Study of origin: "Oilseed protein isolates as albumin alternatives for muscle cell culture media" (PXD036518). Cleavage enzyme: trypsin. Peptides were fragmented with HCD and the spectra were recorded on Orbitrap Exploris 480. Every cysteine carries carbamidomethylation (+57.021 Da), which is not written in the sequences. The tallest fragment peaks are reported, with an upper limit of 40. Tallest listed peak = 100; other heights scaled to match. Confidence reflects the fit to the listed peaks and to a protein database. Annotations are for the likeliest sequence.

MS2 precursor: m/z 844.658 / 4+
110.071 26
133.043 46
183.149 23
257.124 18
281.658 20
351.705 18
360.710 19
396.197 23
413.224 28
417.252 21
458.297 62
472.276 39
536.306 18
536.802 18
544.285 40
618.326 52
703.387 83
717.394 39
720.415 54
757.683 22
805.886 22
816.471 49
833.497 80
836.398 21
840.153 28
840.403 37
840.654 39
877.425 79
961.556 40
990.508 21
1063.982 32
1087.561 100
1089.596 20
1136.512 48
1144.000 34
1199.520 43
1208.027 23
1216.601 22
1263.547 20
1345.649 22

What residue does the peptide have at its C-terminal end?
Lysine, written K.

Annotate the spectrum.
ion	m/z
y4	458.297
y5 +C	618.326
y6 +V	717.394
y7 +C	877.425
y8 +L	990.508
y9 +P	1087.561
y9 2+	544.285
y10 +E	1216.601
y11 +E	1345.649
y13 2+ +HQ	805.886
y17 2+	1063.982
y18 2+ +C	1144.000
y19 2+ +Q	1208.027
b2 +QQ	257.124
b3 +R	413.224
b6 +PPL	720.415
b6 2+	360.710
b7 +L	833.497
b7 2+	417.252
b8 +Q	961.556
y19-NH3 2+	1199.520
y20-NH3 2+	1263.547
b3-NH3	396.197
b6-NH3	703.387
b6-H2O 2+	351.705
b7-NH3	816.471
b8-H2O 2+	472.276
b9-H2O 2+	536.306
b9-NH3 2+	536.802
b18-NH3 2+	1136.512
prec-H2O 4+	840.153
prec-NH3 4+	840.403
imm H	110.071
imm C(cam)	133.043
prec-NH3 4+ M+1	840.654

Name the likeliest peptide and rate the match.
QQRPPLLQQCCNELHQEEPLCVCPTLK - confident

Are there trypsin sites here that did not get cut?
None.